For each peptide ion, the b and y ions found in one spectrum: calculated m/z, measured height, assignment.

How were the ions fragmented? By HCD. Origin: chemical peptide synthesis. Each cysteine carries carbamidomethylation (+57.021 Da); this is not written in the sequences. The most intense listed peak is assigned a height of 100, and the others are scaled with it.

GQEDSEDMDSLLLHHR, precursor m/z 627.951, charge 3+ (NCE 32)
175.119:100% y1, 186.087:67% b2, 225.122:6% y3(2+), 281.664:7% y4(2+), 312.178:42% y2, 315.130:8% b3, 438.264:10% y7(2+), 449.237:60% y3,
495.778:10% y8(2+), 561.298:24% y9(2+), 562.321:61% y4, 618.811:54% y10(2+), 675.405:42% y5, 683.333:20% y11(2+), 726.849:46% y12(2+), 784.362:40% y13(2+),
788.489:15% y6, 848.883:43% y14(2+), 875.521:31% y7, 990.548:32% y8, 1121.588:14% y9

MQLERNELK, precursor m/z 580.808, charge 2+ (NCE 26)
147.113:56% y1, 260.106:55% b2, 260.197:81% y2, 373.190:11% b3, 451.213:28% b7(2+), 502.233:3% b4, 507.755:4% b8(2+), 515.288:28% y8(2+),
659.383:15% y5, 772.377:7% b6, 788.426:21% y6, 901.420:100% b7, 1014.504:79% b8, 1029.569:11% y8

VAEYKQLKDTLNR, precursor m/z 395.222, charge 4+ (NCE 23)
171.113:4% b2, 175.119:1% y1, 201.627:1% y3(2+), 252.150:1% y4(2+), 289.162:5% y2, 296.160:1% b5(2+), 300.155:1% b3, 309.664:1% y5(2+),
329.858:1% y8(3+), 359.198:1% b9(3+), 360.190:1% b6(2+), 372.556:1% y9(3+), 373.711:2% y6(2+), 392.880:1% b10(3+), 402.246:2% y3, 426.910:9% y10(3+),
430.253:2% y7(2+), 463.219:1% b4, 469.925:10% y11(3+), 480.779:1% b8(2+), 493.604:100% y12(3+), 503.294:3% y4, 538.293:1% b9(2+), 558.330:2% y9(2+),
588.817:1% b10(2+), 618.321:4% y5, 639.862:8% y10(2+), 704.383:1% y11(2+), 719.372:1% b6, 746.416:1% y6, 832.456:1% b7, 859.500:1% y7,
987.558:1% y8

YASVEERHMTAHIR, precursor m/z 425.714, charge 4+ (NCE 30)
175.119:22% y1, 213.135:3% y3(2+), 235.108:11% b2, 248.653:2% y4(2+), 288.203:7% y2, 341.187:3% y8(3+), 364.697:2% y6(2+), 384.201:2% y9(3+),
421.208:2% b4, 425.262:19% y3, 427.216:3% y10(3+), 433.227:4% y7(2+), 460.238:13% y11(3+), 489.249:25% y12(3+), 496.299:16% y4, 511.277:13% y8(2+),
512.928:14% y13(3+), 575.799:36% y9(2+), 597.347:23% y5, 640.320:100% y10(2+), 689.854:32% y11(2+), 728.387:9% y6, 733.370:28% y12(2+), 865.446:3% y7

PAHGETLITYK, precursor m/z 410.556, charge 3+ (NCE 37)
147.113:100% y1, 153.582:19% b3(2+), 169.097:8% b2, 182.092:4% b4(2+), 246.614:21% b5(2+), 297.138:14% b6(2+), 306.156:29% b3, 310.176:94% y2,
363.178:12% b4, 411.224:83% y3, 492.220:41% b5, 524.308:41% y4, 593.268:38% b6, 706.352:18% b7

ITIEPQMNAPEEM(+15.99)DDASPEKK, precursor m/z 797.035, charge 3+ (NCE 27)
147.113:2% y1, 215.139:30% b2, 275.208:5% y2, 328.223:2% b3, 330.190:1% y6(2+), 387.703:1% y7(2+), 404.250:1% y3, 445.217:1% y8(2+),
457.266:10% b4, 501.303:10% y4, 518.734:1% y9(2+), 583.256:2% y10(2+), 588.335:4% y5, 659.372:6% y6, 682.377:1% b6, 696.303:12% y12(2+),
731.822:4% y13(2+), 774.399:4% y7, 788.843:4% y14(2+), 813.417:1% b7, 854.364:8% y15(2+), 889.426:3% y8, 918.393:3% y16(2+), 927.460:1% b8,
966.919:100% y17(2+), 998.498:1% b9, 1031.441:12% y18(2+), 1036.462:3% y9, 1087.983:13% y19(2+), 1138.506:6% y20(2+), 1165.504:2% y10, 1294.547:1% y11,
1391.599:14% y12, 1462.637:3% y13, 1576.680:2% y14, 1707.720:2% y15, 1835.779:1% y16, 1932.831:1% y17

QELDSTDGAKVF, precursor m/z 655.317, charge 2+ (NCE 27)
166.086:97% y1, 258.108:79% b2, 265.155:46% y2, 371.193:28% b3, 393.250:37% y3, 464.287:11% y4, 486.219:12% b4, 521.308:37% y5,
526.767:8% y10(2+), 572.778:45% b11(2+), 591.288:9% y11(2+), 636.335:46% y6, 737.383:49% y7, 824.415:79% y8, 917.385:28% b9, 939.442:100% y9,
1045.480:13% b10, 1052.526:86% y10, 1181.568:17% y11